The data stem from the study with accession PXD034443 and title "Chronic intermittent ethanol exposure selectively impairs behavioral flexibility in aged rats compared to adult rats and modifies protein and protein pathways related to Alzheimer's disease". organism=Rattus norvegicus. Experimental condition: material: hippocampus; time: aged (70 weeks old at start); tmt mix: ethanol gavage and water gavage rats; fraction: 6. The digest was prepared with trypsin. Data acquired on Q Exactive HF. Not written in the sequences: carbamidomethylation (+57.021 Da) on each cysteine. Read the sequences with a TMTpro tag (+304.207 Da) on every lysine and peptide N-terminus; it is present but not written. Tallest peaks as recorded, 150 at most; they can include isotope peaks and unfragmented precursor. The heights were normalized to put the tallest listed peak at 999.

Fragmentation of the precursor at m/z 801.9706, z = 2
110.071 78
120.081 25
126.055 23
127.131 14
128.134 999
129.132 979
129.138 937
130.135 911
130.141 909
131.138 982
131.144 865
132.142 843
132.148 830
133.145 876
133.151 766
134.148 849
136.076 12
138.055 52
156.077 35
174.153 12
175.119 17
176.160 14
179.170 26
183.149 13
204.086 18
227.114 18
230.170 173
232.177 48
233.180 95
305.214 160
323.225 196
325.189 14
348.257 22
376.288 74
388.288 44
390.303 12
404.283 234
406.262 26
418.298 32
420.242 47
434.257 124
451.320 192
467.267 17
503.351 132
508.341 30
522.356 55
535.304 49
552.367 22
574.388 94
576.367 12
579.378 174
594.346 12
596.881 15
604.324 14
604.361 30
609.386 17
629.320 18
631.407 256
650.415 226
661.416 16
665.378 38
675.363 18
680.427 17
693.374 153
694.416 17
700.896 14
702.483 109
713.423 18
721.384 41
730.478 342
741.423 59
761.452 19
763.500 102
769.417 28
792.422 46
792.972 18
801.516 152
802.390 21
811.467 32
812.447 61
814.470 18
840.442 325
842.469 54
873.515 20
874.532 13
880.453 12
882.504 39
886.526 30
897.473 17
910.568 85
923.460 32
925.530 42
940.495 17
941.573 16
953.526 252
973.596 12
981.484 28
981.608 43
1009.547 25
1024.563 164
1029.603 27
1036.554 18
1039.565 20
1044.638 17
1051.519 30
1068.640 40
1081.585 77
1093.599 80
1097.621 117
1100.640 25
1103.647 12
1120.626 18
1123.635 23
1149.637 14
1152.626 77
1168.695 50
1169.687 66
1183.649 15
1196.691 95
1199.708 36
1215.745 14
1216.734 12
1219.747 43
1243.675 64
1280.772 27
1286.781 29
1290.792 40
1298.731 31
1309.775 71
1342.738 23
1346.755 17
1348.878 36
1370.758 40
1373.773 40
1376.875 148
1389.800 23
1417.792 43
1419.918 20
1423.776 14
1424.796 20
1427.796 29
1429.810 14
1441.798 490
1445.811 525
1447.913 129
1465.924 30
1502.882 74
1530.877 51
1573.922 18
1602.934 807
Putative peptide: ETSAFIAGAK
Probability correct: 0.99
Mods: only the fixed ones
Calculated monoisotopic mass: 1601.9274 Da
Error: -0.5 ppm
Intensity explained: 71%
Protein's organism: Rattus norvegicus
Measured neutral mass: 1601.927 Da
Residues the ladder does not order: none
Ion assignments: 120.081 immonium F; 127.131 reporter ion; 128.134 reporter ion; 129.132 reporter ion; 129.138 reporter ion; 130.135 reporter ion; 130.141 reporter ion; 131.138 reporter ion; 131.144 reporter ion; 132.142 reporter ion; 132.148 reporter ion; 133.145 reporter ion; 133.151 reporter ion; 134.148 reporter ion; 305.214 intact tag; 406.262 a1+; 434.257 b1+; 451.320 y1+; 522.356 y2+; 535.304 b2+; 579.378 y3+; 594.346 a3+; 604.324 b3-H2O+; 650.415 y4+; 665.378 a4+; 675.363 b4-H2O+; 693.374 b4+; 763.500 y5+; 792.972 prec-H2O++; 812.447 a5+; 840.442 b5+; 910.568 y6+; 925.530 a6+; 953.526 b6+; 981.608 y7+; 1024.563 b7+; 1068.640 y8+; 1081.585 b8+; 1152.626 b9+; 1169.687 y9+; 1602.934 prec+